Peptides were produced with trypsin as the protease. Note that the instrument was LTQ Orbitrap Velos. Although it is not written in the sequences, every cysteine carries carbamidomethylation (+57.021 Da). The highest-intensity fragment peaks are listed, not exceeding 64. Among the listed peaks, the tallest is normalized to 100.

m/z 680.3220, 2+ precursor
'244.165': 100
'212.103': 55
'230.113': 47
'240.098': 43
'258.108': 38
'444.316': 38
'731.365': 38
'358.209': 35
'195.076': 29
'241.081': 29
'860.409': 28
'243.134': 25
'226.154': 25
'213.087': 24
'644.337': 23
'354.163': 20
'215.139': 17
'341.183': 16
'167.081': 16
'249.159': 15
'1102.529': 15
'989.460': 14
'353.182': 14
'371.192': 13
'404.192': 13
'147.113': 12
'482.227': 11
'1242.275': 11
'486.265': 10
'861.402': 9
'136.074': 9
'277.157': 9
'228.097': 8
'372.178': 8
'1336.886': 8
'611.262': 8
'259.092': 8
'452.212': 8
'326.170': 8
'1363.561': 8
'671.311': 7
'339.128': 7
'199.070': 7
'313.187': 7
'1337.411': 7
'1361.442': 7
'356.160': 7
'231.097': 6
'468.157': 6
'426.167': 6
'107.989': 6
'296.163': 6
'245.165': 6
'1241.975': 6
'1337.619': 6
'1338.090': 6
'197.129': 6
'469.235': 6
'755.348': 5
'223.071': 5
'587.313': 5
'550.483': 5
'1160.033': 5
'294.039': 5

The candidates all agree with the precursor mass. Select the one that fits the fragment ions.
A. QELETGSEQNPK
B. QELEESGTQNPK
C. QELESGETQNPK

The peptide is QELEESGTQNPK (B).

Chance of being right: 99%
Fragment assignments: 147.113 is y1; 244.165 is y2; 358.209 is y3; 486.265 is y4; 587.313 is y5; 644.337 is y6; 731.365 is y7; 860.409 is y8; 989.460 is y9; 1102.529 is y10; 258.108 is b2; 371.192 is b3; 226.154 is y2-H2O; 341.183 is y3-NH3; 469.235 is y4-NH3; 240.098 is b2-H2O; 241.081 is b2-NH3; 353.182 is b3-H2O; 354.163 is b3-NH3; 482.227 is b4-H2O; 611.262 is b5-H2O; 230.113 is a2; 671.311 is precursor-H2O++; 212.103 is int(NP); 215.139 is int(EL-CO); 231.097 is int(EE-CO); 243.134 is int(EL); 259.092 is int(EE); 372.178 is int(ELE)